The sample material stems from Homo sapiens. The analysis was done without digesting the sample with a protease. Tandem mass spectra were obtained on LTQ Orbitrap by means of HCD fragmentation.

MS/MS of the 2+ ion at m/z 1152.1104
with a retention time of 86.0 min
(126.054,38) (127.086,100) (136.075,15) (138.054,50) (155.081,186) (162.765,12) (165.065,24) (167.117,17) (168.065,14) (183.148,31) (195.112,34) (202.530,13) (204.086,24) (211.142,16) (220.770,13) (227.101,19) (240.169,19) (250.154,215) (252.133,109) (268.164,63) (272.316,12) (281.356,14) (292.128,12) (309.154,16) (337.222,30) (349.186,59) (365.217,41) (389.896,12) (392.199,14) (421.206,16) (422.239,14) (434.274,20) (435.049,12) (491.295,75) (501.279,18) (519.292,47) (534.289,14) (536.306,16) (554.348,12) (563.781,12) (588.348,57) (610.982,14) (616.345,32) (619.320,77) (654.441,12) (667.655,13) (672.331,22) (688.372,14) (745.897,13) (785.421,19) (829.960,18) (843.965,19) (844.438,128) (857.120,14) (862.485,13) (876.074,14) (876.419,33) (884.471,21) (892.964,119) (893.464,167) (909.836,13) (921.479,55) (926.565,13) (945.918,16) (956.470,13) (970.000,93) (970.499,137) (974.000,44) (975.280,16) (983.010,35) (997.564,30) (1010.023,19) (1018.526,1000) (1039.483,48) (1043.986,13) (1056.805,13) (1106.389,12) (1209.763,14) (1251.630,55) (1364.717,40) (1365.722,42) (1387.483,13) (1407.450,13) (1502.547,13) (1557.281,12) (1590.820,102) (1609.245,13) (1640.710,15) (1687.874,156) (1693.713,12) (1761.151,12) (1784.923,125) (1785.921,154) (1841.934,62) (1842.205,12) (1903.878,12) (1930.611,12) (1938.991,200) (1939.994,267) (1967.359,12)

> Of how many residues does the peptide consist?
21 residues.

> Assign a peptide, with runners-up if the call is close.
{"GPLPPGPPPEIVIYQELRMEA": "99%"}

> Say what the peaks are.
a2 127.086
imm. Y 136.075
b2 155.081
internal PP-CO 167.117
internal PL-CO 183.148
internal PP 195.112
internal PL 211.142
internal PE 227.101
a3 240.169
b3-H2O 250.154
internal PPG 252.133
b3 268.164
internal YQ 292.128
a4 337.222
internal PPGP 349.186
b4 365.217
internal PPPE 421.206
a6 491.295
b6-H2O 501.279
b6 519.292
internal PPPEI 534.289
internal PPEIV 536.306
a7 588.348
b7 616.345
y5 619.320
y14++ 844.438
y7 876.419
y15++ 892.964
y15++ isotope 893.464
y16++ 921.479
y17++ 970.000
y17++ isotope 970.499
y18-NH3++ 1010.023
y18++ 1018.526
y8 1039.483
y10 1251.630
y11 1364.717
y11 isotope 1365.722
y13 1590.820
y14 1687.874
y15 1784.923
y15 isotope 1785.921
y16 1841.934
y17 1938.991
y17 isotope 1939.994

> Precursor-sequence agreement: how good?
Compared with the calculated m/z (1152.1088), the error amounts to +1.3 ppm.

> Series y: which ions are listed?
y5, y7, y8, y10, y11, y13, y14, y15, y16, y17 and y18.

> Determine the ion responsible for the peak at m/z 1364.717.
The annotation at m/z 1364.717 is y11, which stands for the last 11 residues (IVIYQELRMEA), charge 1+.